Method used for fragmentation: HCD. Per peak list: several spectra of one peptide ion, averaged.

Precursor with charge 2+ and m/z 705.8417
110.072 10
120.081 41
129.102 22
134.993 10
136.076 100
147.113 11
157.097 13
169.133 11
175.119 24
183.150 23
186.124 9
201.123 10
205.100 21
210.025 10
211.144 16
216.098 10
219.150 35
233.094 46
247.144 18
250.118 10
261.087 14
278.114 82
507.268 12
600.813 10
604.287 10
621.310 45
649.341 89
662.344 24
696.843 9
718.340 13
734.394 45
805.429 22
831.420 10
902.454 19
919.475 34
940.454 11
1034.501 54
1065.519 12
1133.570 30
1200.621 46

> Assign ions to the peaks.
175.119 (y1) | 507.268 (y4) | 621.310 (y5) | 734.394 (y6) | 805.429 (y7) | 919.475 (y8) | 1034.501 (y9) | 1133.570 (y10) | 278.114 (b2) | 604.287 (y5-NH3) | 902.454 (y8-NH3) | 261.087 (b2-NH3) | 250.118 (a2) | 696.843 (precursor-H2O++) | 120.081 (immonium F) | 136.076 (immonium Y)

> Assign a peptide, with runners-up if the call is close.
YNVDNAINANFR
P(correct): 99%

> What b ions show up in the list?
b2.

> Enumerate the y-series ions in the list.
y1, y4, y5, y6, y7, y8, y9 and y10.